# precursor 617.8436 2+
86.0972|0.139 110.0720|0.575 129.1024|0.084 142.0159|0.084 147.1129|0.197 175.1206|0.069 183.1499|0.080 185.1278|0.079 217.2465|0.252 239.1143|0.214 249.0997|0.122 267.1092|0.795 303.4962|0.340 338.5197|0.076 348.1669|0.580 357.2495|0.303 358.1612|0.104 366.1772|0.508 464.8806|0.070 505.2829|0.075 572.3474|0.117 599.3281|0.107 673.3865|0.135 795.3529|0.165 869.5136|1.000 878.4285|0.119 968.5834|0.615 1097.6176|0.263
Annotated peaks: 147.1129 -> y1; 357.2495 -> y3; 572.3474 -> y5; 673.3865 -> y6; 869.5136 -> y8; 968.5834 -> y9; 1097.6176 -> y10; 267.1092 -> b2; 366.1772 -> b3; 878.4285 -> b8; 129.1024 -> y1-H2O; 249.0997 -> b2-H2O; 348.1669 -> b3-H2O; 239.1143 -> a2; 86.0972 -> immonium L/I; 110.0720 -> immonium H
Assignment: HEVPVTSQPIK - confident, 99%
PTMs: none; Molecular formula: C55H91N15O17; Theoretical neutral mass: 1233.6717 Da; Mass error: +0.7 ppm; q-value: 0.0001; Source protein: Pseudouridylate synthase RPUSD2 (RluA-2, Q9VKU8); Observed mass: 1233.673 Da

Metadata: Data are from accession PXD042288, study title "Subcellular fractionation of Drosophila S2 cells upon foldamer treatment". The specimen is from Drosophila melanogaster. The digestion used trypsin. Instrument: Q Exactive HF (fragmentation by HCD).